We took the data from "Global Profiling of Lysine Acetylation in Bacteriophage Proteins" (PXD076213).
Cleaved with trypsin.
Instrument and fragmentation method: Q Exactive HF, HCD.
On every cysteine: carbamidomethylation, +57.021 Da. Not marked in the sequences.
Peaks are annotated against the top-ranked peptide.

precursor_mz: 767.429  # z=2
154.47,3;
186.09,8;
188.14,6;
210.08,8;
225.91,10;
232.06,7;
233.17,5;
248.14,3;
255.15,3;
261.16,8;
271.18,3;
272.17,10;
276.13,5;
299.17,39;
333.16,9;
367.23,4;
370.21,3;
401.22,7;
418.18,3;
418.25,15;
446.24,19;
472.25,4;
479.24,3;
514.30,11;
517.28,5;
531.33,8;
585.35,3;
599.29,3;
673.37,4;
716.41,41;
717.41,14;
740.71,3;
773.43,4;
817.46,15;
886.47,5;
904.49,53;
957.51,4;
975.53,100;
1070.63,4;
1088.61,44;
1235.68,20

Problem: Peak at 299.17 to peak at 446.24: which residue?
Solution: Peak-to-peak difference 147.07; matches phenylalanine (F), residue mass 147.07.

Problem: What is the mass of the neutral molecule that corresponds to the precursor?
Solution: Neutral mass: 1532.843 Da; formula: (m/z − 1.00728) × 2.

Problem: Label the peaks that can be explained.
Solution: y2 at 272.17 | y6 at 716.41 | y7 at 817.46 | y8 at 904.49 | y9 at 975.53 | y10 at 1088.61 | y11 at 1235.68 | b3 at 299.17 | b4 at 446.24 | y2-NH3 at 255.15 | y12-H2O 2+ at 673.37 | a3 at 271.18 | a4 at 418.25 | int(GQ) at 186.09 | int(FI-CO) at 233.17 | int(FI) at 261.16 | int(QF) at 276.13 | int(GQF) at 333.16

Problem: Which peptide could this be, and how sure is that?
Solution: LGQFIASTPSLFPR
Confidence: confident, 99%

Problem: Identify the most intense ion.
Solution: m/z 975.53 is labelled y9, which refers to the last 9 residues (ASTPSLFPR), charge 1+.

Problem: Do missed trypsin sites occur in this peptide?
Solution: None present.

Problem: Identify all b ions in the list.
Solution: b3 and b4.

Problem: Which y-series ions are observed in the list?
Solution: y2, y6, y7, y8, y9, y10 and y11.